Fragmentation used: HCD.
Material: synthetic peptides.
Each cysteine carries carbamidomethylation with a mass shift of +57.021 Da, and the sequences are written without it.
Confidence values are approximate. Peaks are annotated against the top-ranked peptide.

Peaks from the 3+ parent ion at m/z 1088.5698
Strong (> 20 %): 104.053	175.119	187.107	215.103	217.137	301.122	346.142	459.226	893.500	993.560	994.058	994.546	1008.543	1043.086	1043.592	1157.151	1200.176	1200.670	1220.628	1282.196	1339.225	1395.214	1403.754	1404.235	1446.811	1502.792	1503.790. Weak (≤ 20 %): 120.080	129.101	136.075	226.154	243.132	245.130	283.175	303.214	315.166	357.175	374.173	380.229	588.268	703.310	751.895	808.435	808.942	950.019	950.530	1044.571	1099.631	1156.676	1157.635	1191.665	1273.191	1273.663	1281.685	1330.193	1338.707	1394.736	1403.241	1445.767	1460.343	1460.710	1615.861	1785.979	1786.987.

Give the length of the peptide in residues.
29 amino acid residues.

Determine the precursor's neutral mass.
It is 3262.688 Da, since (m/z − 1.00728) × 3 gives that value.

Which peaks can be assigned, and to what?
175.119 → y1
303.214 → y2
1008.543 → y8
1220.628 → y10
1445.767 → y12
1502.792 → y13
751.895 → y13^2
1615.861 → y14
808.435 → y14^2
1785.979 → y16
893.500 → y16^2
993.560 → y18^2
1043.086 → y19^2
1099.631 → y20^2
1200.176 → y22^2
1281.685 → y23^2
1338.707 → y24^2
1403.241 → y25^2
215.103 → b2
346.142 → b3
459.226 → b4
588.268 → b5
1191.665 → y22-NH3^2
1273.191 → y23-NH3^2
1330.193 → y24-NH3^2
1394.736 → y25-NH3^2
1460.710 → b13-H2O
187.107 → a2
217.137 → int(ML-CO)
226.154 → int(PK)
243.132 → int(LE)
245.130 → int(ML)
283.175 → int(GPK)
315.166 → int(SNL)
357.175 → int(LEN)
374.173 → int(MLE)
380.229 → int(GPKP)
104.053 → imm. M
120.080 → imm. F
136.075 → imm. Y
808.942 → y14^2 M+1
994.058 → y18^2 M+1
1043.592 → y19^2 M+1
1200.670 → y22^2 M+1
1282.196 → y23^2 M+1
1403.754 → y25^2 M+1
1503.790 → y13 M+1
1786.987 → y16 M+1

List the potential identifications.
DVMLENYSNLVSLGLLGPKPDTFSQLEKR
Certainty: 0.99
Not ruled out: none close